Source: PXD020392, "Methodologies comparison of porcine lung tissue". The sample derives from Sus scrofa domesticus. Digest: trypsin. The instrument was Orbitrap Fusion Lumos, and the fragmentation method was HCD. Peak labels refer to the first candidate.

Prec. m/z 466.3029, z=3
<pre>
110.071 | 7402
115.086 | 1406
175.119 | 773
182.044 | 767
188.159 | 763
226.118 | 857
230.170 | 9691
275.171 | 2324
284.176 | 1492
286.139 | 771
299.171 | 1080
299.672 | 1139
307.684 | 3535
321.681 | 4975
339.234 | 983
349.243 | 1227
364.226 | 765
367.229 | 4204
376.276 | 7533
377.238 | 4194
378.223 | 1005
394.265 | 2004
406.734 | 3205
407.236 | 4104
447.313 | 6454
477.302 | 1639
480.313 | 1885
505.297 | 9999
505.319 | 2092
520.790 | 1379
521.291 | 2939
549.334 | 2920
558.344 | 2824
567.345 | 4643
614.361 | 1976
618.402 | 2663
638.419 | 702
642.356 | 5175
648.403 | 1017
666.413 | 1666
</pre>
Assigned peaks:
230.170	whole tag
376.276	y1
110.071	H immonium
567.345	b3
367.229	b1
549.334	b3-H2O
618.402	y3
275.171	b3-H2O^2+
505.319	y2
480.313	b2
666.413	b4
284.176	b3^2+
648.403	b4-H2O
339.234	a1
638.419	a4
Peptide: [TMT6plex]-HLSVILEK[TMT6plex], 99%
Chemical formula: C59[13C]8H115N13[15N]2O16; Precursor error: +1.0 ppm; Intensity explained: 44%; From protein: Golgin B1 (GOLGB1, A0A0B8RVV9); Protein positions: 2454-2461; Measured neutral mass: 1395.887 Da; Residues whose order the peaks leave open: none